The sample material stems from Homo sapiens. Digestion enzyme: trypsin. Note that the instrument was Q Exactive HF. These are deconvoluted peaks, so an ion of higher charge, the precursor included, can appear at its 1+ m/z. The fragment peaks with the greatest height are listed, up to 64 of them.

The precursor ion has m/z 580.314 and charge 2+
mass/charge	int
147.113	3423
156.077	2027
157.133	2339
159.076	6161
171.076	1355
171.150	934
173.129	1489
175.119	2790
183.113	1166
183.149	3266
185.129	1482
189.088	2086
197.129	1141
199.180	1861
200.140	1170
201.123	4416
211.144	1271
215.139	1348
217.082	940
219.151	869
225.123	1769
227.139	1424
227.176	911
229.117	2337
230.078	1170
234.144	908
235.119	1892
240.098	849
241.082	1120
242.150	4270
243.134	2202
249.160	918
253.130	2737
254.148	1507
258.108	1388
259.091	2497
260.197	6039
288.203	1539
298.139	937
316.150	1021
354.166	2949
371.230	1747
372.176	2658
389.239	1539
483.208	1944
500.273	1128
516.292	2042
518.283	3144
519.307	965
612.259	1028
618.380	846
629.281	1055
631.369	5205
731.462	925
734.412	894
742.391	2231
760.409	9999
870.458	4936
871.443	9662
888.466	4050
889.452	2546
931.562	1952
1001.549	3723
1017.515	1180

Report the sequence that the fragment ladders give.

Since the precursor at m/z 580.314 has charge 2+, its neutral mass is 1158.613 Da.

y series | from C-terminus | start H2O + H+ (19.018):
y1 147.113: +128.095 = K
y2 260.197: +113.084 = L/I
y3 389.239: +129.042 = E
y4 518.283: +129.044 = E
y5 631.369: +113.086 = L/I
y6 760.409: +129.040 = E
y7 888.466: +128.057 = Q
y8 1001.549: +113.083 = L/I
From: last y ion; to: whole peptide (MH+); difference: 158.07 = a gap consistent with A + S, or G + T

Together the steps give [158.07 Da]LQELEELK, with each open stretch written as its mass. Read L as L or I.

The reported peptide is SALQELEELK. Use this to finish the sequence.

158.07: SA, 158.069 by calculation
Its calculated mass is 1158.613 Da, and the precursor gives 1158.613.

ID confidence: 99%
Peaks accounted for:
y1: 147.113
internal-AL-CO: 157.133
b2: 159.076
internal-AL: 185.129
internal-EL-CO: 215.139
internal-EL-H2O: 225.123
internal-QE-H2O: 240.098
internal-EE-H2O: 241.082
internal-LQ: 242.150
internal-EL: 243.134
b3-H2O: 254.148
internal-QE: 258.108
internal-EE: 259.091
y2: 260.197
internal-ELE-H2O: 354.166
y3-H2O: 371.230
internal-ELE: 372.176
y3: 389.239
y4-H2O: 500.273
y4: 518.283
y5: 631.369
y6: 760.409
y7-H2O: 870.458
y7-NH3: 871.443
y7: 888.466
y8: 1001.549